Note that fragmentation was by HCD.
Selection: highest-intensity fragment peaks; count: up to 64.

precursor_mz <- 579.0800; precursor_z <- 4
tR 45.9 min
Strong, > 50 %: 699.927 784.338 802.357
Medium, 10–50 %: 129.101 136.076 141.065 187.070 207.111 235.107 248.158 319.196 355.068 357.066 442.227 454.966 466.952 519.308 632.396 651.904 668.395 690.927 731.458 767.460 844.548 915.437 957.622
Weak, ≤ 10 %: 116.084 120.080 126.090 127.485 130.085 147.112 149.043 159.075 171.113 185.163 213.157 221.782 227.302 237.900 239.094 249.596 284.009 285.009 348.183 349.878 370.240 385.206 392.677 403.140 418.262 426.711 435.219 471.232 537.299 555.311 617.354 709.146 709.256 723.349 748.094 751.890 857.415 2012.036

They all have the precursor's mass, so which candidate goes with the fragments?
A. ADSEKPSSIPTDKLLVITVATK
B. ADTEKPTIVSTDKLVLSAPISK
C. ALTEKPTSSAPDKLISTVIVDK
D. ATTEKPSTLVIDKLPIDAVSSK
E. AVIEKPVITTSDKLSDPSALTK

(A)
How many b and y ions match? 16 for A, 3 for B, 4 for C, 2 for D and 5 for E.

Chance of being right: 90%
Fragment assignments:
y13^2: 699.927
b8-H2O: 784.338
b8: 802.357
y1-H2O: 129.101
y6: 632.396
y13^3: 466.952
y7: 731.458
y5: 519.308
y8: 844.548
b9: 915.437
y2: 248.158
y9: 957.622
y13-H2O^2: 690.927
int. PTDKLL: 668.395
int. SEKP: 442.227
b2: 187.070
y3: 319.196
int. PTDKL: 555.311
int. LV-CO: 185.163
int. LV: 213.157
b4: 403.140
int. VA: 171.113
y21^3: 748.094
int. PSSI: 385.206
y1: 147.112
a2: 159.075
y4: 418.262
b8-H2O^2: 392.677
y1-NH3: 130.085